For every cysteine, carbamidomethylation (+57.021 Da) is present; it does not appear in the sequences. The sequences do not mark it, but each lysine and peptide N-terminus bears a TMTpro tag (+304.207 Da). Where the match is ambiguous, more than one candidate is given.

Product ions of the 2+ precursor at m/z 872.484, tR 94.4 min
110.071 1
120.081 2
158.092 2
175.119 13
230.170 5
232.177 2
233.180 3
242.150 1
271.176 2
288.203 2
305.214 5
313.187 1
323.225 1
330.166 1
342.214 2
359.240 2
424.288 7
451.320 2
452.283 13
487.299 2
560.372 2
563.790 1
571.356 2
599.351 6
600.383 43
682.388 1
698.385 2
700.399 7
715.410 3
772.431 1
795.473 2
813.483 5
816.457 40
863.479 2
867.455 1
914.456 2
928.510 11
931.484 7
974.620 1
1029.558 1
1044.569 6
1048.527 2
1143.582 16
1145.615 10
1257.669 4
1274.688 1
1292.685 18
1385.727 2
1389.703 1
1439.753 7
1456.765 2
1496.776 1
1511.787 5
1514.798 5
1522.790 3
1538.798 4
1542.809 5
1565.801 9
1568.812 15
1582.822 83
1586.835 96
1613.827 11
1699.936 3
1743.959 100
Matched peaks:
175.12 y1+ +R
288.20 y2+ +L
359.24 y3+ +A
487.30 y4+ +Q
600.38 y5+ +L
715.41 y6+ +D
816.46 y7+ +T
931.48 y8+ +D
1044.57 y9+ +L
1145.62 y10+ +T
1292.69 y11+ +F
452.28 b1+ +F
599.35 b2+ +F
700.40 b3+ +T
813.48 b4+ +L
928.51 b5+ +D
1029.56 b6+ +T
1257.67 b8+ +DL
1385.73 b9+ +Q
1456.77 b10+ +A
158.09 y1-NH3+
271.18 y2-NH3+
342.21 y3-NH3+
698.39 y6-NH3+
914.46 y8-NH3+
682.39 b3-H2O+
795.47 b4-H2O+
424.29 a1+
571.36 a2+
863.48 p-H2O++
1743.96 p+
313.19 internal-LQA
330.17 internal-TLD
120.08 imm. F
305.21 tag ion
Peptide matches:
1. FFTLDTDLQALR, probability 99%
PTMs: only the fixed ones | Formula: C74[13C]7H127N17[15N]2O23 | Bond coverage: 11 of 11 | Species: Rattus norvegicus | Order taken from the database: none

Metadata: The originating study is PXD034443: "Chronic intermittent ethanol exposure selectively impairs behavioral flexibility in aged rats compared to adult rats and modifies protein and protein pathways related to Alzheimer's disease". The sample was taken from Rattus norvegicus. Conditions of this sample: material: hippocampus; time: aged (70 weeks old at start); tmt mix: ethanol gavage and water gavage rats; fraction: 12. Protease: trypsin. Data acquired on Q Exactive HF.